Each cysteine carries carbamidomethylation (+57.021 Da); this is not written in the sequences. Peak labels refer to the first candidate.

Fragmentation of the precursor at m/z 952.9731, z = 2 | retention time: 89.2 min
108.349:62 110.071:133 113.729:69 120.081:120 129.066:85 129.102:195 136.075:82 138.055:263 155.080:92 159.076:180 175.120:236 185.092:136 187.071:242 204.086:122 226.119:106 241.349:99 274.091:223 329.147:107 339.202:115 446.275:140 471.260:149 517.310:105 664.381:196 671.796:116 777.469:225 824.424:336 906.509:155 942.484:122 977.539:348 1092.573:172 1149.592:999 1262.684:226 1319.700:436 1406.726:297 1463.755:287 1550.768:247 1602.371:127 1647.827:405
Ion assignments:
* 175.120 = y1 +R
* 446.275 = y4 +LSA
* 517.310 = y5 +A
* 664.381 = y6 +F
* 777.469 = y7 +I
* 906.509 = y8 +E
* 977.539 = y9 +A
* 1092.573 = y10 +D
* 1149.592 = y11 +G
* 1262.684 = y12 +L
* 1319.700 = y13 +G
* 1406.726 = y14 +S
* 1463.755 = y15 +G
* 1550.768 = y16 +S
* 1647.827 = y17 +P
* 824.424 = y17^2
* 187.071 = b2 +DA
* 159.076 = a2
* 185.092 = internal PS
* 329.147 = internal PSGS
* 120.081 = imm F
First choice: DAAPSGSGLGDAEIFALSAR
ID confidence: 99%
Theoretical neutral mass: 1903.9276 Da | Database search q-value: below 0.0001 | Source protein: Uncharacterized protein (TGME49_226620, S8GFE6) | Residues: 1196-1215 | Species: Toxoplasma gondii | Precursor neutral mass: 1903.932 Da

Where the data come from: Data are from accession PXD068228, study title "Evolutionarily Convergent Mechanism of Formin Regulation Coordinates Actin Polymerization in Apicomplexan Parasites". Biological source: Toxoplasma gondii ME49. Conditions of this sample: strain: ME49; extract: in-gel tryptic digest. Proteolytic enzyme: trypsin. MS instrument: Orbitrap Eclipse.